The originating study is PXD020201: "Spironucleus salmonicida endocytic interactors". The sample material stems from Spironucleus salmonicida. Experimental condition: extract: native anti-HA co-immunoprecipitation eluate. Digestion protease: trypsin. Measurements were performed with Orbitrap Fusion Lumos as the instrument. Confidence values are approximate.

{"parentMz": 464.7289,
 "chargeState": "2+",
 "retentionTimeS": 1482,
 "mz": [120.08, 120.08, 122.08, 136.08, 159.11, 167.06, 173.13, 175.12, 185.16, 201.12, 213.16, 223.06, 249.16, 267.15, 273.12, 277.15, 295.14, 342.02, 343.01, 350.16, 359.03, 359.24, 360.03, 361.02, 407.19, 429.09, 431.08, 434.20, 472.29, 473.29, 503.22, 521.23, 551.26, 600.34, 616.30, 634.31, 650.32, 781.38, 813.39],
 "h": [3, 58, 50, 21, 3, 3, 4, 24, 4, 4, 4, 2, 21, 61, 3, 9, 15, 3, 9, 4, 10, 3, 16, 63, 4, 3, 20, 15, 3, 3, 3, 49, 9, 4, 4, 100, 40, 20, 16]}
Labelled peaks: F immonium at 120.08, int(LS-CO) at 173.13, y1+ at 175.12, int(LS) at 201.12, a2+ at 267.15, y2-NH3+ at 273.12, b2+ at 295.14, y4+ at 434.20, y5-H2O+ at 503.22, y5+ at 521.23, y6-H2O+ at 616.30, y6+ at 634.31, y7+ at 781.38
Best candidate: FFLSSGDR 99%
Molecular formula: C42H61N11O13
Mass error: -1.9 ppm
Intensity explained: 52%
Bond coverage: 5 of 7
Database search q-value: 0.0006